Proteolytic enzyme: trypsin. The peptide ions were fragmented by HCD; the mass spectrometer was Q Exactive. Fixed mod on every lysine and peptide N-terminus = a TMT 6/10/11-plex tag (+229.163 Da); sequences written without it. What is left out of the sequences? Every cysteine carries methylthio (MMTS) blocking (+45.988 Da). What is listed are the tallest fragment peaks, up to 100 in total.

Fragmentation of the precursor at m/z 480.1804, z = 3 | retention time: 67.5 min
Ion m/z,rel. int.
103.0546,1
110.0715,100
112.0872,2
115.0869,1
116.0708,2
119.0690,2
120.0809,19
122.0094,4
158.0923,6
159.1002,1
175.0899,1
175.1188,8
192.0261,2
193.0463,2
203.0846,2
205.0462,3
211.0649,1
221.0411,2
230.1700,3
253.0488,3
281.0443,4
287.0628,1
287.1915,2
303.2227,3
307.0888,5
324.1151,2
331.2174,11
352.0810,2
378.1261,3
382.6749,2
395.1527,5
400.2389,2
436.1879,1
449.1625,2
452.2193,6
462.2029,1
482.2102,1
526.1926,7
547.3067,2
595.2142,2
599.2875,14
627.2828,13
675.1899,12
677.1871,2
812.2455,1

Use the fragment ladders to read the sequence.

The neutral mass calculated from the precursor m/z 480.1804 and charge 3+ is 1437.519 Da.

Start at 19.018 (water plus a proton) and follow the y series from the C-terminus:
y1 175.1188: +156.1010 = R
y2 324.1151: +148.9963 = C(+45.99)
y3 395.1527: +71.0376 = A
y4 526.1926: +131.0399 = M
y5 675.1899: +148.9973 = C(+45.99)
y6 812.2455: +137.0556 = H
Remainder from the last y ion to MH+: 626.28 = unidentified residues

b series, reading in from the N-terminus, initial value a proton (1.007):
b1 331.2174: +330.2101 = T with the terminal +229.16
b3 627.2828: +296.0654 = a gap consistent with C(+45.99) + F

So far the sequence reads T{296.0654}HCMACR, with masses in place of the unread parts.

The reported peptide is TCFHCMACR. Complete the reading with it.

296.0654 = C(+45.99)F (calculated 296.065)
Calculated mass 1437.518 Da; observed 1437.519 Da.

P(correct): 0.99
Fragment ions:
mz,ion
110.0715,immonium H
112.0872,immonium R-NH3
120.0809,immonium F
158.0923,y1-NH3
175.0899,int. MA-CO
175.1188,y1
193.0463,int. AC-CO
203.0846,int. MA
221.0411,int. AC
230.1700,tag ion
253.0488,int. CM-CO
281.0443,int. CM
287.0628,int. HC
303.2227,a1
307.0888,y2-NH3
324.1151,y2
331.2174,b1
352.0810,int. CMA
378.1261,y3-NH3
382.6749,b4 2+
395.1527,y3
452.2193,a2
462.2029,b2-H2O
526.1926,y4
599.2875,a3
627.2828,b3
675.1899,y5
812.2455,y6